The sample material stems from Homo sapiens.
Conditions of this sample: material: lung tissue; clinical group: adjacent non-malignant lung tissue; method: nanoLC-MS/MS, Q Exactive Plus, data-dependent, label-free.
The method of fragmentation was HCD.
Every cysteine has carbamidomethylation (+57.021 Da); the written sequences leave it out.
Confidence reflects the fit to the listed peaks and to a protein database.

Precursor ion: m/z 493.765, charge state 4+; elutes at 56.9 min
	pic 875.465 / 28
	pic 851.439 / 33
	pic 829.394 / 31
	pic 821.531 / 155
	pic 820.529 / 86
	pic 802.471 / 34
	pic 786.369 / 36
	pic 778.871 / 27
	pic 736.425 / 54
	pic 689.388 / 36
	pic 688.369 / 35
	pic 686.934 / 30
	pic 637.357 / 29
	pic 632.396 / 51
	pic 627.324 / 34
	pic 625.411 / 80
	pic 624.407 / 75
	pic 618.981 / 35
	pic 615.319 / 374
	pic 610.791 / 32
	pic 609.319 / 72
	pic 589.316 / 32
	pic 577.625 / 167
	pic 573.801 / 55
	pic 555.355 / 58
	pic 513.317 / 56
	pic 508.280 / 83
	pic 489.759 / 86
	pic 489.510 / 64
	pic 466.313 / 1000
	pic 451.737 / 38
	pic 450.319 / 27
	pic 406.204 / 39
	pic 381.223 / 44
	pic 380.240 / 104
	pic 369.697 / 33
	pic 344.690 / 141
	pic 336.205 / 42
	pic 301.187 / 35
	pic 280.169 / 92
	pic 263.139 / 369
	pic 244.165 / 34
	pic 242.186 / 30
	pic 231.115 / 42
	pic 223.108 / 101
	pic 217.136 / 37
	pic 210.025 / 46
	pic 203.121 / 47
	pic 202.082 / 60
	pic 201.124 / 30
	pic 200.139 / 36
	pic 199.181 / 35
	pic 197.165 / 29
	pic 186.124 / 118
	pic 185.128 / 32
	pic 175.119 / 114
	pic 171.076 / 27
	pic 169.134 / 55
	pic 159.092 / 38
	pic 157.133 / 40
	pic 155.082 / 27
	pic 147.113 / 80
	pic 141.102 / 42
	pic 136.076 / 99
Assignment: KLNRQDAMLVDELRDR [near certain, 99%]
Mods: none; Theoretical neutral mass: 1971.0320 Da; From protein: Eosinophil peroxidase (EPX, P11678); Position in protein: 528-543; Taxon: Homo sapiens; Precursor neutral mass: 1971.031 Da; Stretches of unproven order: N3-D6, V10-D11, L13-D15
Ions assigned:
615.319: y(15)^3
577.625: y(14)^3
344.690: y(5)^2
175.119: y(1)
280.169: y(4)^2
489.759: precursor-NH3^4 M+1
508.280: y(8)^2
609.319: y(10)^2
489.510: precursor-NH3^4
573.801: y(9)^2
451.737: y(7)^2
786.369: y(6)-NH3
688.369: y(5)
369.697: b(6)-NH3^2
242.186: b(2)